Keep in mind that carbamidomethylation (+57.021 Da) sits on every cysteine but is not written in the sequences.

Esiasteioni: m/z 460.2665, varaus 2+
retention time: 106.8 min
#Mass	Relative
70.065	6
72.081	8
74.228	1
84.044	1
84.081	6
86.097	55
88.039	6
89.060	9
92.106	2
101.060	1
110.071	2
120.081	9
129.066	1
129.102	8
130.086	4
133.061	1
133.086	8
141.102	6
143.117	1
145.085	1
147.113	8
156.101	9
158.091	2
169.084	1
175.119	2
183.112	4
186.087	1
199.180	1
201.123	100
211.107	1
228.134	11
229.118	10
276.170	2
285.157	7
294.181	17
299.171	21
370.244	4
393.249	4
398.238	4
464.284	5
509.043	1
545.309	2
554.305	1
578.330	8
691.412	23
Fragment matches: 147.113 is y1, 294.181 is y2, 393.249 is y3, 464.284 is y4, 578.330 is y5, 691.412 is y6, 229.118 is b2, 129.102 is y1-18, 130.086 is y1-17, 276.170 is y2-18, 211.107 is b2-18, 88.039 is a1, 201.123 is a2, 158.091 is int. NA-28, 186.087 is int. NA, 228.134 is int. LN, 285.157 is int. NAV, 299.171 is int. LNA, 398.238 is int. LNAV, 72.081 is imm. V, 84.081 is imm. K-17, 86.097 is imm. L/I, 120.081 is imm. F
Shortlist:
1. DILNAVFK | very high, 99%
Matched intensity: 83%
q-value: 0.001
Protein: CAPNN (MEDL_14116, A0A8S3QR75)
Location: 509-516
Protein's organism: Mytilus edulis
Precursor neutral mass: 918.518 Da

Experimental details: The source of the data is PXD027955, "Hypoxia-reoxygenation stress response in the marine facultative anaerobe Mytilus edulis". Organism of origin: Mytilus edulis. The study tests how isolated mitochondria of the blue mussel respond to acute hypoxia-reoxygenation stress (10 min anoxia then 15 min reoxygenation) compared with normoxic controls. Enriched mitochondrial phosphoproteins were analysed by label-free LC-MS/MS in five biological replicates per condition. Proteins were subjected to digestion with trypsin. Instrument for these spectra: Q Exactive.